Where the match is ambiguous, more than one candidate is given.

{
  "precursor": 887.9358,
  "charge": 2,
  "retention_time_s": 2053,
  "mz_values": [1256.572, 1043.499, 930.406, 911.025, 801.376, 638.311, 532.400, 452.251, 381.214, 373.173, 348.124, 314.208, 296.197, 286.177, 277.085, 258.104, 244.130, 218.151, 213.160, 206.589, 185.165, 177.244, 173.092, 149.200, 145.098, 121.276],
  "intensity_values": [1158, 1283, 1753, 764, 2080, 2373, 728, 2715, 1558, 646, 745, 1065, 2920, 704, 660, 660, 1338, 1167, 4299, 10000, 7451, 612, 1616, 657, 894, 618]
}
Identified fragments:
* 218.151 = y2
* 381.214 = y3
* 452.251 = y4
* 638.311 = y6
* 801.376 = y7
* 930.406 = y8
* 1043.499 = y9
* 213.160 = b2
* 314.208 = b3
* 296.197 = b3-H2O
* 185.165 = a2
* 145.098 = internal TA-CO
* 173.092 = internal TA
* 244.130 = internal TAA
* 277.085 = internal EM(+15.99)
* 286.177 = internal ITA
* 348.124 = internal AEM(+15.99)
* 373.173 = internal TAAE
Best candidate: VITAAEM(+15.99)LEYGEAYAK (99%)
Modified residues: oxidation on M7 | Molecular formula: C79H123N17O27S | Calculated mass: 1773.8495 Da | Precursor error: +4.2 ppm | Intensity explained: 70% | Backbone bonds with an ion: 9 of 15 | Protein: Serine hydroxymethyltransferase (glyA, Q8U039) | Organism: Pyrococcus furiosus | Observed mass: 1773.857 Da

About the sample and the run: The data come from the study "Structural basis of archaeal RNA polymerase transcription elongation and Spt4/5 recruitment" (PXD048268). This one is from Pyrococcus furiosus. Conditions of this sample: strain: HisOnly; material: His-tag affinity eluate from cell lysate; genotype: plasmid expressing 6xHis-tag only; treatment: pulldown bait: His-tag only (control); time: 12 hours growth; medium: half-strength SME with yeast extract, peptone, pyruvate; setting: 95 °C, anaerobic. Proteins were digested with trypsin. The instrument used was Q Exactive HF.